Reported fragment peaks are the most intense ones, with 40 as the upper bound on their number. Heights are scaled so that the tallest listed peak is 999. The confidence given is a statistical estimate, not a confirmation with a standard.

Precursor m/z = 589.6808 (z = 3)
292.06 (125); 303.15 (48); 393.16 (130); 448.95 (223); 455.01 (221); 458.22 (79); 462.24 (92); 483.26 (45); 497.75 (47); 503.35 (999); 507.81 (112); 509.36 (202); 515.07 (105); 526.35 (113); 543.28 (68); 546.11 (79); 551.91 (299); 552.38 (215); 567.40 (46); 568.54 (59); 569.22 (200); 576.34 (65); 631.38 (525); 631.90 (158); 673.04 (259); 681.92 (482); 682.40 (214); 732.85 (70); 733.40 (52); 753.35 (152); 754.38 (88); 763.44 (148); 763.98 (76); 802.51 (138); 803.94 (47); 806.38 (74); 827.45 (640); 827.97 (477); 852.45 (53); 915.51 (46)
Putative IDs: {"[+304.2071]-AISPELVALHEQR": "good, 90%"}
Monoisotopic mass: 1766.0011 Da
Precursor error: +11.0 ppm
Annotation:
ion	m/z
y5	682.40
y4	569.22
y6	753.35
b5	802.51
b7++	507.81
y6 isotope	754.38
b6++	458.22
b11++	732.85
b8++	543.28
b3	576.34
y7	852.45
y2	303.15
b6	915.51
y8++	483.26

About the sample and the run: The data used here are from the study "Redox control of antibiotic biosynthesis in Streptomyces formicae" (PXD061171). The sample was sourced from Streptomyces formicae. Conditions of this sample: material: whole-cell biomass; medium: SFM agar; time: 5 days growth. The enzyme used for digestion was trypsin. The instrument was Orbitrap Eclipse, and the fragmentation method was CID. Fragments were measured at unit resolution, so match them within 0.5 m/z.